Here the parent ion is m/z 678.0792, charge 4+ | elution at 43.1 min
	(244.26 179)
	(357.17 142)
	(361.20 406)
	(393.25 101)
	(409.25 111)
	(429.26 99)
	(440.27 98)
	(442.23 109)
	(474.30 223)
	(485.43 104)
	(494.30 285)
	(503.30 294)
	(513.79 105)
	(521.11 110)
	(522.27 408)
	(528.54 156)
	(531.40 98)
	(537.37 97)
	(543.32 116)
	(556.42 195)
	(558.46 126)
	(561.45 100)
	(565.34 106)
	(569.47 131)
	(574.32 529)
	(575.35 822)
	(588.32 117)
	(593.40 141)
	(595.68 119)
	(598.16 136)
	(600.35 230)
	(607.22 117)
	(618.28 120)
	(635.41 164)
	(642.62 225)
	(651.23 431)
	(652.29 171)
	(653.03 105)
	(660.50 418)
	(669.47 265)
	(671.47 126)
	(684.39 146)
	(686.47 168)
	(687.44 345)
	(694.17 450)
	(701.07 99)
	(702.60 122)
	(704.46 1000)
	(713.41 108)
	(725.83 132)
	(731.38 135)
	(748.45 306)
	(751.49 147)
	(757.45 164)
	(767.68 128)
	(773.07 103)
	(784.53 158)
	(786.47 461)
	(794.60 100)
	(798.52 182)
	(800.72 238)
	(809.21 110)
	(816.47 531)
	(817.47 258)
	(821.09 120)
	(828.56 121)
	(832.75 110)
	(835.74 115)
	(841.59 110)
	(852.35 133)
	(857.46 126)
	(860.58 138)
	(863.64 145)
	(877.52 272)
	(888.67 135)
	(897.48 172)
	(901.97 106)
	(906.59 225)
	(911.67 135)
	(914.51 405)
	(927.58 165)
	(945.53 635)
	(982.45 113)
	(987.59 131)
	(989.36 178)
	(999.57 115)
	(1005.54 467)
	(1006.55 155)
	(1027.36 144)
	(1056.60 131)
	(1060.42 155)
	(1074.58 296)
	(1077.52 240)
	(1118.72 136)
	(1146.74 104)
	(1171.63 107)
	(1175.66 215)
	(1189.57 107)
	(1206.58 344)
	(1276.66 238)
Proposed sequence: FMLENLEEAEVQTTEGAIETLGER
Match confidence: very high, 99%
Mods: none
Molecular formula: C115H185N29O44S
Calculated monoisotopic mass: 2708.2851 Da
Precursor error: +1.0 ppm
Measured neutral mass: 2708.288 Da
Labelled peaks: y3 = 361.20, y4 = 474.30, b4-H2O = 503.30, y5 = 575.35, b5-NH3 = 618.28, b5 = 635.41, y6 = 704.46, b6-NH3 = 731.38, b6 = 748.45, b7 = 877.52, b16++ = 911.67, y9 = 945.53, y10-H2O = 1056.60, y10 = 1074.58, b9 = 1077.52, b20++ = 1118.72, y11 = 1175.66, b10-NH3 = 1189.57, b10 = 1206.58, y12 = 1276.66

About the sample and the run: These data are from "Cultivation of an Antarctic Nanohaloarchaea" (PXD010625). Conditions of this sample: run type: fraction series; organism: Candidatus Nanohaloarchaeum antarcticus with Halorubrum lacusprofundi (enrichment co-culture); material: cells (whole cell protein extract); extract: SDS-PAGE gel slice, in-gel trypsin digest; fraction: gel slice 52-95 kDa. Cleaved with trypsin. Tandem mass spectra were obtained on Orbitrap Fusion Lumos. Fragment masses are of low resolution, good to about 0.5 m/z.